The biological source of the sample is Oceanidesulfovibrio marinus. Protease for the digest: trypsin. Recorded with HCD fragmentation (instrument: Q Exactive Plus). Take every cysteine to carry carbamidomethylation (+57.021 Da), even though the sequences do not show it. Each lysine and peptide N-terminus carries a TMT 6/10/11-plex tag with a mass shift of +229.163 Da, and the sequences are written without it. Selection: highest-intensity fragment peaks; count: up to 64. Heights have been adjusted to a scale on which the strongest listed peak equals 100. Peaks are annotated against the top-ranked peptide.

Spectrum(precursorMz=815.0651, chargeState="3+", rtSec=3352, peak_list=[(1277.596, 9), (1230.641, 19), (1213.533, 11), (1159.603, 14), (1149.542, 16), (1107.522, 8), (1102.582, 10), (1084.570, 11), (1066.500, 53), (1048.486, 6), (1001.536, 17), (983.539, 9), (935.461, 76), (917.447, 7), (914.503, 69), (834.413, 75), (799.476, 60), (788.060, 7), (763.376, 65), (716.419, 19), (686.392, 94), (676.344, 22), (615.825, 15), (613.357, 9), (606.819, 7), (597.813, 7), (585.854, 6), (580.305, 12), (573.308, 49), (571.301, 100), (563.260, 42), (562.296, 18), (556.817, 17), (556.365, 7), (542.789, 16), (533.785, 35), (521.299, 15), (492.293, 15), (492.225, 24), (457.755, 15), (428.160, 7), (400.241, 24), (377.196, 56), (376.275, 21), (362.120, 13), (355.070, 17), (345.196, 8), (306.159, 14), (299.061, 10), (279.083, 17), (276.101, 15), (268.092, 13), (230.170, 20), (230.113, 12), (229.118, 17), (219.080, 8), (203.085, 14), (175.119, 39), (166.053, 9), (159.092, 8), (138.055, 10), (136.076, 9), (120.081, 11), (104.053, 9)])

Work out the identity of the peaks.
175.119 (y1), 306.159 (y2), 377.196 (y3), 492.225 (y4), 563.260 (y5), 676.344 (y6), 763.376 (y7), 834.413 (y8), 935.461 (y9), 1066.500 (y10), 1213.533 (y11), 345.196 (b1), 573.308 (b3), 686.392 (b4), 799.476 (b5), 914.503 (b6), 1001.536 (b7), 1102.582 (b8), 1159.603 (b9), 1230.641 (b10), 917.447 (y9-18), 1048.486 (y10-18), 1149.542 (y11-64), 1277.596 (y13-64), 1084.570 (b8-18), 203.085 (int. AM), 219.080 (int. AM[Oxidation]), 229.118 (int. LD), 230.113 (int. TGA), 276.101 (int. GAM[Oxidation]), 279.083 (int. M[Oxidation]M), 104.053 (immonium M), 230.170 (whole tag)

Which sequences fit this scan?
1. DLDLIDSTGAM[Oxidation]MTASLADAMR | 98%